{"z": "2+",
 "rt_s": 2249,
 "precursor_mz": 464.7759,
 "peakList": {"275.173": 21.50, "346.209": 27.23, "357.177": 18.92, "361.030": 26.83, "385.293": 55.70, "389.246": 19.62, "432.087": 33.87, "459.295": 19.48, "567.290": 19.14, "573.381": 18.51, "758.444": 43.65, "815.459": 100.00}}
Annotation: 275.173 y2, 346.209 y3, 357.177 b4, 459.295 y4, 758.444 y7, 815.459 y8
Best hit: LGGELIAQK
Probability: 99%
Modified residues: none | Formula: C41H73N11O13 | Calculated monoisotopic mass: 927.5389 Da | Share of listed intensity explained: 57% | Protein: TIGR00266 family protein (MXAN_0412, Q1DF90) | Position in protein: 110-118 | Cleavage: one end was not made by the enzyme | Order taken from the database: G3-E4, Q8-K9

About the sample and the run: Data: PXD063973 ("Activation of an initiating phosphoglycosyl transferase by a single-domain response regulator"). The biological material was derived from Myxococcus xanthus DK 1622. The sample: strain: DK1622 background; material: cells. Enzyme used for proteolysis: trypsin. Spectra were acquired by HCD fragmentation; the instrument was Orbitrap Exploris 480.